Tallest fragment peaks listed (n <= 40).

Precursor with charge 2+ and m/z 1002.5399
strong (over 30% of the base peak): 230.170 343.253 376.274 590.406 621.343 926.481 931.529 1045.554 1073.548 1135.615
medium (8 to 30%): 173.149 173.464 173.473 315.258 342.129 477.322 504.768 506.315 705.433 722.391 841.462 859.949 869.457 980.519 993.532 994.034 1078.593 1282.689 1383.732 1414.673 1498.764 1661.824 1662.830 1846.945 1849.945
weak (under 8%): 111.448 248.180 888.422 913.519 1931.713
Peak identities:
y6 931.529
b3 621.343
cleaved tag 230.170
y3 590.406
b7 1073.548
y1 376.274
b6 926.481
b1 343.253
y8 1135.615
a7 1045.554
b4 722.391
y2 477.322
y10 1383.732
a1 315.258
b5 869.457
parent-NH3 2+ 994.034
b10 1414.673
y4 705.433
b2 506.315
y7 1078.593
a5 841.462
y9 1282.689
y12 isotope 1662.830
y11 1498.764
parent-H2O 2+ 993.532
int PED 342.129
y12 1661.824
y6-H2O 913.519
Peptide call: (tmt)-LYDTFGFPEDLTK(tmt)
Confidence in the match: 99%
Mods: a TMT 6/10/11-plex tag on the N-terminus and a TMT 6/10/11-plex tag on K13
Chemical formula: C89[13C]8H144N16[15N]2O27
Precursor mass error: -0.2 ppm
Matched intensity: 87%
Bond coverage: 11 of 12
Measured neutral mass: 2003.065 Da

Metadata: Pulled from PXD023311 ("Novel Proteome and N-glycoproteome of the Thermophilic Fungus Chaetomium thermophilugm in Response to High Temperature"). Sample origin: Thermochaetoides thermophila. The sample: strain: CGMCC 3.17990; material: mycelium; medium: CCM medium; time: 3 days growth; temperature: 30, 50 and 55 °C mixed in one TMT set; fraction: 2. The digesting enzyme was trypsin. Mass spectrometer Q Exactive Plus, fragmentation HCD.